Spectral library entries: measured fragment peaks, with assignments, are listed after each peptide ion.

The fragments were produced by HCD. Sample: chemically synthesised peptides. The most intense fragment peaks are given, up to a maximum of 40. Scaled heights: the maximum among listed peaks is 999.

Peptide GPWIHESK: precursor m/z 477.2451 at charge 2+
-----
m/z:127.087 y:680 ann:a2
m/z:129.102 y:129 ann:y1-H2O
m/z:130.086 y:55 ann:y1-NH3
m/z:147.113 y:156 ann:y1
m/z:155.081 y:632 ann:b2
m/z:159.092 y:328 ann:imm. W
m/z:216.134 y:43 ann:y2-H2O
m/z:234.145 y:546 ann:y2
m/z:267.108 y:108 ann:internal HE
m/z:272.176 y:57
m/z:284.139 y:47 ann:internal PW
m/z:313.166 y:133 ann:a3
m/z:323.150 y:41 ann:b3-H2O
m/z:341.160 y:737 ann:b3
m/z:345.176 y:116 ann:y3-H2O
m/z:363.188 y:304 ann:y3
m/z:363.696 y:43
m/z:380.192 y:53 ann:internal IHE
m/z:391.695 y:86 ann:y6-NH3²⁺
m/z:400.208 y:283 ann:y6²⁺
m/z:426.250 y:188 ann:a4
m/z:437.230 y:37 ann:internal WIH
m/z:439.729 y:61 ann:y7-H2O²⁺
m/z:448.734 y:632 ann:y7²⁺
m/z:454.245 y:124 ann:b4
m/z:459.726 y:149
m/z:468.240 y:407 ann:precursor-H2O²⁺
m/z:482.236 y:85 ann:y4-H2O
m/z:500.246 y:999 ann:y4
m/z:563.308 y:59 ann:a5
m/z:566.273 y:56 ann:internal WIHE
m/z:591.303 y:172 ann:b5
m/z:595.319 y:49 ann:y5-H2O
m/z:613.330 y:850 ann:y5
m/z:692.351 y:46 ann:a6
m/z:720.346 y:334 ann:b6
m/z:781.398 y:56 ann:y6-H2O
m/z:799.409 y:941 ann:y6
m/z:807.377 y:118 ann:b7
m/z:825.388 y:55
-----
Posterior probability: 99%

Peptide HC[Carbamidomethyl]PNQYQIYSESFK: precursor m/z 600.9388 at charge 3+
-----
m/z:136.076 y:722 ann:imm. Y
m/z:255.099 y:97 ann:b4²⁺
m/z:263.613 y:145
m/z:292.129 y:152 ann:internal QY
m/z:298.097 y:123 ann:b2
m/z:310.616 y:84 ann:b5-NH3²⁺
m/z:319.129 y:368 ann:b5²⁺
m/z:369.637 y:182
m/z:378.150 y:218
m/z:380.679 y:73 ann:y6²⁺
m/z:381.213 y:65 ann:y3
m/z:386.664 y:93
m/z:392.147 y:60 ann:b6-NH3²⁺
m/z:400.661 y:249 ann:b6²⁺
m/z:409.174 y:64
m/z:443.187 y:56
m/z:456.176 y:94 ann:b7-NH3²⁺
m/z:464.690 y:149 ann:b7²⁺
m/z:492.244 y:99 ann:y4-H2O
m/z:501.264 y:623
m/z:509.193 y:151 ann:b4
m/z:516.778 y:123
m/z:521.233 y:77 ann:b8²⁺
m/z:573.270 y:744
m/z:575.314 y:63
m/z:592.314 y:103
m/z:597.288 y:325 ann:y5
m/z:637.251 y:999 ann:b5
m/z:646.352 y:167
m/z:759.435 y:126
m/z:760.351 y:906 ann:y6
m/z:800.315 y:222 ann:b6
m/z:816.421 y:66
m/z:830.473 y:106
m/z:873.435 y:676 ann:y7
m/z:928.373 y:338 ann:b7
m/z:984.466 y:172 ann:y8-NH3
m/z:1001.495 y:433 ann:y8
m/z:1041.454 y:77 ann:b8
m/z:1164.557 y:71 ann:y9
-----
Posterior probability: 99%